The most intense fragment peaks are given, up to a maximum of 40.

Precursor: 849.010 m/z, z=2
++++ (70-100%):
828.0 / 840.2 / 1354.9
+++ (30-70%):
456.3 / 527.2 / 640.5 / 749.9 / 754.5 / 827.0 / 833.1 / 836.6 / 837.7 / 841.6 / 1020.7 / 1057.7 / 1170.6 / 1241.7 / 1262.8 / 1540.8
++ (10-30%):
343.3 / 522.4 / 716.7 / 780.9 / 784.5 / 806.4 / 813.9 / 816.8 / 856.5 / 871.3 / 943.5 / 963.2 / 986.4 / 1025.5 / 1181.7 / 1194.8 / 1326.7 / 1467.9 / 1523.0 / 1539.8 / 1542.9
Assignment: [TMT6plex]-ILAINSPATAEVIR, probability 0.99
Formula: C73[13C]4H134N19[15N]O22; Explained intensity: 43%; Backbone bonds with an ion: 8 of 13; Protein match: Aldehyde oxidase 3 (Aox3, Q5QE80); Protein's organism: Rattus norvegicus; Cleavage: one end was not made by the enzyme
Fragment matches: 343.3 [b1+]; 456.3 [b2+]; 640.5 [b4+]; 754.5 [b5+]; 840.2 [precursor-H2O++]; 841.6 [b6+]; 856.5 [y8+]; 943.5 [y9+]; 1057.7 [y10+]; 1170.6 [y11+]; 1181.7 [b10+]; 1241.7 [y12+]; 1354.9 [y13+]; 1523.0 [b13+]

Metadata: The origin of the sample is Rattus norvegicus. Experimental condition: strain: Han Wistar (RjHan:WI); time: 12 weeks on diet; diet: CDAA and CSAA animals mixed in one TMT plex. Proteolysis: trypsin. Which instrument and fragmentation? Orbitrap Fusion Lumos and CID. Fragment tolerance: 0.5 m/z.